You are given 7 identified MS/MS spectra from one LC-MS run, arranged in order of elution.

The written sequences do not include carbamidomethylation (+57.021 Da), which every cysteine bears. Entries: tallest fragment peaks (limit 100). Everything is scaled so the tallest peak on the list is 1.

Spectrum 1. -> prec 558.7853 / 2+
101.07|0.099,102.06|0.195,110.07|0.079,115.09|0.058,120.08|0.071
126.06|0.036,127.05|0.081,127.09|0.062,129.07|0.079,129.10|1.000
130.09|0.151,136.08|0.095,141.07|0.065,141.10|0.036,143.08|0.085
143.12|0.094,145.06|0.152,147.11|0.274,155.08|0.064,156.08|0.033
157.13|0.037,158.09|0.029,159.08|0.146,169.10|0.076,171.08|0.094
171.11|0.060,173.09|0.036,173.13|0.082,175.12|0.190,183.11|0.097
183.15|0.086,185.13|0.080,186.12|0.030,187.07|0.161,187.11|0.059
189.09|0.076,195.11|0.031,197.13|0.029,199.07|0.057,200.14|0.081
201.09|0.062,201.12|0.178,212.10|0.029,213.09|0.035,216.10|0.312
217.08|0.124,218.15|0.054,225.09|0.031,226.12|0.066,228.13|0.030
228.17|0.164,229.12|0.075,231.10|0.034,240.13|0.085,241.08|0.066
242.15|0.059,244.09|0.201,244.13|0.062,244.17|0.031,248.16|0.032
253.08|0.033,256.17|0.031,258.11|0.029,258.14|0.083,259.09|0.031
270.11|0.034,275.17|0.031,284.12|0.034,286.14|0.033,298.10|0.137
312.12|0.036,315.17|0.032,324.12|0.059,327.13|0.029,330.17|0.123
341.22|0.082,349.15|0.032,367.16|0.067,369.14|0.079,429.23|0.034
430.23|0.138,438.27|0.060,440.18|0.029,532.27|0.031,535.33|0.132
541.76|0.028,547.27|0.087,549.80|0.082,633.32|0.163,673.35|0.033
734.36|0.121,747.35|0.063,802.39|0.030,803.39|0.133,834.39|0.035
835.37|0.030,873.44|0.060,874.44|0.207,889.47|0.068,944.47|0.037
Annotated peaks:
147.11: y1
218.15: y2
673.35: y6
802.39: y7
873.44: y8
944.47: y9
173.09: b2
244.13: b3
315.17: b4
129.10: y1-18
130.09: y1-17
200.14: y2-18
201.12: y2-17
155.08: b2-18
226.12: b3-18
101.07: Q immonium
102.06: E immonium
Proposed sequence: TAAAEAQQQAK, highly likely, 90%
Modifications: none; Calculated monoisotopic mass: 1115.5571 Da; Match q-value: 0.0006; Protein: Uncharacterized protein (D9Q98_005593, A0A9D4YW97)

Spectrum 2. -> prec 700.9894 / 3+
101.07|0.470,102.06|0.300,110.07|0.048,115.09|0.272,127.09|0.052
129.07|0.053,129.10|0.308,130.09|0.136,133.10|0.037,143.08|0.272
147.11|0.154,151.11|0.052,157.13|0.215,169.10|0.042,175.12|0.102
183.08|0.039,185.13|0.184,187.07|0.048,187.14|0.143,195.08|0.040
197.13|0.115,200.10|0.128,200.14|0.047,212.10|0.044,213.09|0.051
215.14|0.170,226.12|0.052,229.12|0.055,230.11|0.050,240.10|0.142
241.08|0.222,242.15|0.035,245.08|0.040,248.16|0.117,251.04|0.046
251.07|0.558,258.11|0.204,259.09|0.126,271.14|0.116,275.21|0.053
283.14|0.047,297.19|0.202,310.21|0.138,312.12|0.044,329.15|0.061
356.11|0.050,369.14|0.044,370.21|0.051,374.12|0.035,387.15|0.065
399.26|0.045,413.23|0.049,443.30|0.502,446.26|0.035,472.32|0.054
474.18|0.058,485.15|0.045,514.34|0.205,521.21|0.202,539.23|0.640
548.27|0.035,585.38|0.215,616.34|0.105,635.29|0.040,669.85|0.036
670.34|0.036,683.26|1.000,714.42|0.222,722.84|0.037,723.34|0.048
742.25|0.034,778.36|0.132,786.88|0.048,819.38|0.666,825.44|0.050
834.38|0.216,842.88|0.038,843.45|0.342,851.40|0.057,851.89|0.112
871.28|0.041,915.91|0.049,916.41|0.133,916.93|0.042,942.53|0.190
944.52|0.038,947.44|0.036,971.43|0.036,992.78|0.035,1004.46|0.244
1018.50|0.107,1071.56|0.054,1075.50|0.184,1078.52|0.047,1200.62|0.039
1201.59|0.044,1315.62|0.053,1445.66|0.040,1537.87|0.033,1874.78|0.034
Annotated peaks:
147.11: y1
275.21: y2
443.30: y4
514.34: y5
585.38: y6
714.42: y7
843.45: y8
942.53: y9
1071.56: y10
1200.62: y11
1315.62: y12
722.84: y13^2
786.88: y14^2
851.40: y15^2
915.91: y16^2
143.08: b2
271.14: b3
129.10: y1-18
130.09: y1-17
825.44: y8-18
413.23: y8-18^2
778.36: y14-17^2
842.88: y15-17^2
971.43: y17-17^2
115.09: a2
297.19: internal-PAK
329.15: internal-AQE
356.11: internal-EDE-18
369.14: internal-QEE-18
374.12: internal-EDE
387.15: internal-QEE
101.07: Q immonium
102.06: E immonium
851.89: y15^2+i
Proposed sequence: AAQEEQEDEEVEEAAPAKK, almost certain, 99%
Modifications: none; Calculated monoisotopic mass: 2099.9495 Da; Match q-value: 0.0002; Protein: NAD(P)-binding domain-containing protein (D9Q98_000565, A0A9D4TYC5)

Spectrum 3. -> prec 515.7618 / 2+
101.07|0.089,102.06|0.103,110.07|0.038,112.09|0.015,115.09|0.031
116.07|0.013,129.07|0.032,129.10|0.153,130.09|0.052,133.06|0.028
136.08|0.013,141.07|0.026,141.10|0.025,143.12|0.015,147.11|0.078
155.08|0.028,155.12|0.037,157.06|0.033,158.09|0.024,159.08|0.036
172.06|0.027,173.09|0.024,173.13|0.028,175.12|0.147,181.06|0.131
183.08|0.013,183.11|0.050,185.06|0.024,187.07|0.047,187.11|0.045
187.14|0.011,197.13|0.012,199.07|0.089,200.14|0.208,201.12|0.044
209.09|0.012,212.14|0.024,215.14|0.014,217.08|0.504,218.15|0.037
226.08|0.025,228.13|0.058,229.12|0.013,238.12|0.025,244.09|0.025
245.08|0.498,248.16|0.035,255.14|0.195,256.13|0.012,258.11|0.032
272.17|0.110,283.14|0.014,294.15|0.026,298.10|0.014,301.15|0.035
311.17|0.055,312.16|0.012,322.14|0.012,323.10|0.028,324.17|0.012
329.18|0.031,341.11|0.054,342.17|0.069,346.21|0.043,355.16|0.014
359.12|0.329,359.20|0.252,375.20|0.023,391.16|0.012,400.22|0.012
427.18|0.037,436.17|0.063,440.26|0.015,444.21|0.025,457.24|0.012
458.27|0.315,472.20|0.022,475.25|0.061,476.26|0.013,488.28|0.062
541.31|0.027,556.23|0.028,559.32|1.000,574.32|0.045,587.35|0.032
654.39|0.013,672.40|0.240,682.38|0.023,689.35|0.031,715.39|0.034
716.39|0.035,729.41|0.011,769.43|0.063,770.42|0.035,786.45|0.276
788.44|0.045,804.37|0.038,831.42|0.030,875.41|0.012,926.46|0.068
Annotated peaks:
175.12: y1
272.17: y2
359.20: y3
458.27: y4
559.32: y5
672.40: y6
786.45: y7
245.08: b2
359.12: b3
472.20: b4
158.09: y1-17
255.14: y2-17
342.17: y3-17
440.26: y4-18
541.31: y5-18
654.39: y6-18
341.11: b3-18
556.23: b5-17
217.08: a2
444.21: a4
173.13: internal-TV-28
183.11: internal-TV-18
187.11: internal-VS
187.14: internal-IT-28
197.13: internal-IT-18
200.14: internal-NI-28
201.12: internal-TV
215.14: internal-IT
226.08: internal-EN-18
228.13: internal-NI
244.09: internal-EN
311.17: internal-NIT-18
329.18: internal-NIT
102.06: E immonium
112.09: R-17 immonium
Proposed sequence: DENITVSPR, almost certain, 99%
Modifications: none; Calculated monoisotopic mass: 1029.5091 Da; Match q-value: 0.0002; Protein: Photosystem I reaction center subunit III (D9Q98_006041, A0A9D4TWZ9)

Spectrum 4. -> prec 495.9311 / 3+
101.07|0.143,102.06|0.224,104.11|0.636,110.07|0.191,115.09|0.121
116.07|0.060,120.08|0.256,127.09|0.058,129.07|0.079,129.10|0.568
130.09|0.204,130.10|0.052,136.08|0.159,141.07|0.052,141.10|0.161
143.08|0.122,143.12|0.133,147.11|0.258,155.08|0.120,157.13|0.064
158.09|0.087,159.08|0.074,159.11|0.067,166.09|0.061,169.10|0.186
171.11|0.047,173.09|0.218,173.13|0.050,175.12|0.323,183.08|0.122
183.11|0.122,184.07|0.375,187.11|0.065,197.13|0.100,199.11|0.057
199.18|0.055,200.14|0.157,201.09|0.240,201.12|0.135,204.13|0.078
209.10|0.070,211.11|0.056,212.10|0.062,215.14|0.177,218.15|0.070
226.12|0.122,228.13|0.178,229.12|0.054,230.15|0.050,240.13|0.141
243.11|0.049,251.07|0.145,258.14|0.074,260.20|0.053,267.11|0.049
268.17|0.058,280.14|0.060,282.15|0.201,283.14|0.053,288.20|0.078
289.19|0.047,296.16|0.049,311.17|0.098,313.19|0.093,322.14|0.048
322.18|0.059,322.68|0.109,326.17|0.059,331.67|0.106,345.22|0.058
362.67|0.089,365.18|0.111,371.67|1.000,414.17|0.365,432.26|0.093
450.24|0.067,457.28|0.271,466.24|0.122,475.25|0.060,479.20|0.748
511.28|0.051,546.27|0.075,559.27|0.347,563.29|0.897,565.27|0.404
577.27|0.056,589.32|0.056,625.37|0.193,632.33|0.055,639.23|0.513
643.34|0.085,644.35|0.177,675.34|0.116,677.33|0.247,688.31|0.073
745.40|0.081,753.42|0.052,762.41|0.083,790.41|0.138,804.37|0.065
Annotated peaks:
147.11: y1
218.15: y2
289.19: y3
457.28: y5
625.37: y7
313.19: y7^2
753.42: y9
209.10: b2
450.24: b4
565.27: b5
283.14: b5^2
331.67: b6^2
129.10: y1-18
130.09: y1-17
200.14: y2-18
201.12: y2-17
511.28: y6-17
101.07: Q immonium
110.07: H immonium
Proposed sequence: HAQLDPAGAPAPAAAK, highly likely, 90%
Modifications: none; Calculated monoisotopic mass: 1484.7736 Da; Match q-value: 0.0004; Protein: Dihydrolipoyl dehydrogenase (D9Q98_001708, A0A9D4TVG5)

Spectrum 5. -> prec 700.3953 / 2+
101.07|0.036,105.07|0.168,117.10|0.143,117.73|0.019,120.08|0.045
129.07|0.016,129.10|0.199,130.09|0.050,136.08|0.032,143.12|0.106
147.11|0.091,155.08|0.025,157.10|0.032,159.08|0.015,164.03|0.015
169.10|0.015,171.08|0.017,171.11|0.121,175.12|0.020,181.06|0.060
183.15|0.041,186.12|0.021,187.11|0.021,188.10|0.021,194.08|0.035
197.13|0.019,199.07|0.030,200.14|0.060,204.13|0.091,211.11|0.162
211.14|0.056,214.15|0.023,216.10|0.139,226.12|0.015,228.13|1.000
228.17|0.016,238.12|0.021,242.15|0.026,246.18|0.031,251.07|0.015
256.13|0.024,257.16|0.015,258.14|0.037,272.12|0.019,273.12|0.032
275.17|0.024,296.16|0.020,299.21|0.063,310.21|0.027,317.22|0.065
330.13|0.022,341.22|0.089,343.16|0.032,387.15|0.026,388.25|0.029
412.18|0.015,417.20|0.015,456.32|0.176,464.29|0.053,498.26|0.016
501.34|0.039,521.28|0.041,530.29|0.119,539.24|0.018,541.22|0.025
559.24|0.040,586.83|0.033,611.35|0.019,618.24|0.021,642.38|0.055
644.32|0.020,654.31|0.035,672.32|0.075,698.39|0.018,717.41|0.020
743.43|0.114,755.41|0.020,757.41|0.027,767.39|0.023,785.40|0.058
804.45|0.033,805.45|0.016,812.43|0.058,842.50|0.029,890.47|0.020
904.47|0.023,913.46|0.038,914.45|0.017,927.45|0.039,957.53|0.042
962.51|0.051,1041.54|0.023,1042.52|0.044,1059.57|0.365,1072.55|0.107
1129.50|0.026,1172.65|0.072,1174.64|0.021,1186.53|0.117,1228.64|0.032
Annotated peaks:
147.11: y1
275.17: y2
388.25: y3
501.34: y4
717.41: y6
804.45: y7
962.51: y9
1059.57: y10
530.29: y10^2
1172.65: y11
586.83: y11^2
228.13: b2
341.22: b3
129.10: y1-18
130.09: y1-17
257.16: y2-18
258.14: y2-17
521.28: y10-18^2
211.11: b2-17
200.14: a2
238.12: internal-PGT-18
256.13: internal-PGT
343.16: internal-PGTS
417.20: internal-SSEL
559.24: internal-PGTSSE
101.07: Q immonium
Proposed sequence: VQLPGTSSELLQK, almost certain, 99%
Modifications: none; Calculated monoisotopic mass: 1398.7718 Da; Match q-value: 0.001; Protein: AAA+ ATPase domain-containing protein (D9Q98_004595, A0A9D4TQC3)
Probable second peptide in the scan: SQGSDDGGSFFLGK (2+), giving y2 204.13, b2 216.10, b3 273.12, y3 317.22, y4 464.29, y5 611.35, y6 698.39, y7 755.41, y8 812.43, y9 927.45, y12 1186.53

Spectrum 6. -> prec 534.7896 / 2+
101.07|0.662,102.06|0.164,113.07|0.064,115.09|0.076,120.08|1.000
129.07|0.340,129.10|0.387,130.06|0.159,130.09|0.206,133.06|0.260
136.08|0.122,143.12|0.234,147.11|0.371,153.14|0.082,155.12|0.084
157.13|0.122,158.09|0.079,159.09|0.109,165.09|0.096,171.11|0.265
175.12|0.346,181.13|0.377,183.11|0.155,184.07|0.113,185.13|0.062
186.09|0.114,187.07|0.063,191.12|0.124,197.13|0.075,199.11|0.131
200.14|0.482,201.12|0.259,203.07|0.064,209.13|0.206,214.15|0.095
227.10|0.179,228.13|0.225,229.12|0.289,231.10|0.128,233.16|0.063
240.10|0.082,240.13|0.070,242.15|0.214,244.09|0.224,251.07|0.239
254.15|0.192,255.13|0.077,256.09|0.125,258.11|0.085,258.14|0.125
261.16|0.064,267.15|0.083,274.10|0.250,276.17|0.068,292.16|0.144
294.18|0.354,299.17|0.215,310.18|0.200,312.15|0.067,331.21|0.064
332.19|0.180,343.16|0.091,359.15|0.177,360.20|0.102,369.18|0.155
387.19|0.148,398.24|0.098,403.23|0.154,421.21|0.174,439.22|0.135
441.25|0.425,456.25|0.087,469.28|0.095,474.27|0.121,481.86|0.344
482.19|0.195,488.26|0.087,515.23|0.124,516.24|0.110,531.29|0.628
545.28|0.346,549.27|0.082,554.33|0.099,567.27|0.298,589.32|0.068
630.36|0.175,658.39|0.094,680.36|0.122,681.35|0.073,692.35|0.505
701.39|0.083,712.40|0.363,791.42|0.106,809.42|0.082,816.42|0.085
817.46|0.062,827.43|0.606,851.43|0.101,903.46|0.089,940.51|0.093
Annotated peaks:
147.11: y1
294.18: y2
441.25: y3
554.33: y4
712.40: y6
827.43: y7
940.51: y8
129.07: b2
242.15: b3
129.10: y1-18
130.09: y1-17
276.17: y2-18
809.42: y7-18
101.07: a2
214.15: a3
256.09: internal-DGT-18
274.10: internal-DGT
387.19: internal-IDGT
120.08: F immonium
Proposed sequence: GAIDGTIFFK, almost certain, 99%
Modifications: none; Calculated monoisotopic mass: 1067.5651 Da; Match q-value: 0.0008; Protein: EF-hand domain-containing protein (D9Q98_008245, A0A9D4TGC4)

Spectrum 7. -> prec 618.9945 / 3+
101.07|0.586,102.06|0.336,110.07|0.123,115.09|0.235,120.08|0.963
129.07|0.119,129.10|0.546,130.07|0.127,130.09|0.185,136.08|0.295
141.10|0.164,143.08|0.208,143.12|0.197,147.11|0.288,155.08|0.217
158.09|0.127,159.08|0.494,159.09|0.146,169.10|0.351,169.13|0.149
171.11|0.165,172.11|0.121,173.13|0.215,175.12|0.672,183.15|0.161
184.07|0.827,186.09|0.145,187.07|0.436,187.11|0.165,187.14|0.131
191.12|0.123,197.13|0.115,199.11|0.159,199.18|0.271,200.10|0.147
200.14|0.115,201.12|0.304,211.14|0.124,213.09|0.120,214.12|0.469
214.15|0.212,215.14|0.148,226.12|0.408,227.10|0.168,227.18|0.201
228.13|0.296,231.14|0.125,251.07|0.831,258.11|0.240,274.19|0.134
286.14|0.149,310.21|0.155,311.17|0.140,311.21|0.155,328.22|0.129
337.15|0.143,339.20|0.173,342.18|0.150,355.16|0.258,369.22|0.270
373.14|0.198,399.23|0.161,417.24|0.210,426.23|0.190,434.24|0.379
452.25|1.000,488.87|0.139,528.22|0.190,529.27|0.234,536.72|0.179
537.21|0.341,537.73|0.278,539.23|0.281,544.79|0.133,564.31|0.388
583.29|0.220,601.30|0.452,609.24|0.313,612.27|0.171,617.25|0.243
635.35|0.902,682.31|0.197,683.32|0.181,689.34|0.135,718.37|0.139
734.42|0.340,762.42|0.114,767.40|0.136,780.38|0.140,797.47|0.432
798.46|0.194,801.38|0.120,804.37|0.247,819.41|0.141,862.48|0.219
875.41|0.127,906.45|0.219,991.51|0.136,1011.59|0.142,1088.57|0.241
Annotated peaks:
175.12: y1
417.24: y3
564.31: y4
635.35: y5
734.42: y6
862.48: y7
991.51: y8
1088.57: y9
544.79: y9^2
214.12: b3
342.18: b4
767.40: b9
158.09: y1-17
399.23: y3-18
226.12: internal-PAG
337.15: internal-PEQ-18
339.20: internal-PAGL
355.16: internal-PEQ
101.07: Q immonium
102.06: E immonium
120.08: F immonium
Proposed sequence: GGVQPAGLSPEQVAFLER, almost certain, 99%
Modifications: none; Calculated monoisotopic mass: 1853.9636 Da; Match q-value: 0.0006; Protein: Uncharacterized protein (D9Q98_005323, A0A9D4TLV4)

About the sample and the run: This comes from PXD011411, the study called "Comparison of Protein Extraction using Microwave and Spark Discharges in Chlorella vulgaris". Species: Chlorella vulgaris. Protein cleavage by trypsin. Acquired on Q Exactive with HCD.